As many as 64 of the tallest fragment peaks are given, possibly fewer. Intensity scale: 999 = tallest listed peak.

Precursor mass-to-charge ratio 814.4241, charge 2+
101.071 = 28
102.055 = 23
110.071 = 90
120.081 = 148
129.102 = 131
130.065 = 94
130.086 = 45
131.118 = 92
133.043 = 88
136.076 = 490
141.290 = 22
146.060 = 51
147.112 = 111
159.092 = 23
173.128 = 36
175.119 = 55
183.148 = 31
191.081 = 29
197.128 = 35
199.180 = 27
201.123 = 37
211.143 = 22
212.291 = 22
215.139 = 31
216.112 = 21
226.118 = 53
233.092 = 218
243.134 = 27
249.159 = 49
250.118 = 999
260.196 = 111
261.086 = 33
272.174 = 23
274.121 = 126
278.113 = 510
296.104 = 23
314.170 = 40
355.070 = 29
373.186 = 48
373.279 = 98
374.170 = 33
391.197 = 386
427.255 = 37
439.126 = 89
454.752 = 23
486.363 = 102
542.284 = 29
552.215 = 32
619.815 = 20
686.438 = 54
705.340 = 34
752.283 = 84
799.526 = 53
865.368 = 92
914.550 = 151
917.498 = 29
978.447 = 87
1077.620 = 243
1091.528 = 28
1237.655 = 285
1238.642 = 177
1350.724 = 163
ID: NYLC(+57.02)YDLAELLLK
Probability: 99%
Molecular formula: C75H118N16O22S | Share of listed intensity explained: 70% | Backbone bonds with an ion: 10 of 12 | Protein: Tetratricopeptide repeat protein 21B (TTC21B, Q7Z4L5) | Position in protein: 789-801 | Species: Homo sapiens
Labelled peaks: 147.112 y1 +K; 260.196 y2 +L; 373.279 y3 +L; 486.363 y4 +L; 686.438 y6 +AE; 799.526 y7 +L; 914.550 y8 +D; 1077.620 y9 +Y; 1237.655 y10 +C(+57.02); 1350.724 y11 +L; 278.113 b2 +NY; 391.197 b3 +L; 129.102 y1-H2O; 130.086 y1-NH3; 261.086 b2-NH3; 373.186 b3-H2O; 374.170 b3-NH3; 250.118 a2; 215.139 int(EL-CO); 243.134 int(EL); 274.121 int(LC(+57.02)); 314.170 int(LAE); 427.255 int(LAEL); 439.126 int(C(+57.02)YD); 102.055 immonium E; 133.043 immonium C(cam); 136.076 immonium Y

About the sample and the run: In terms of species, the sample is from Homo sapiens. The sample: material: ejaculated spermatozoa. The digestion used trypsin. For these spectra the fragmentation method was HCD.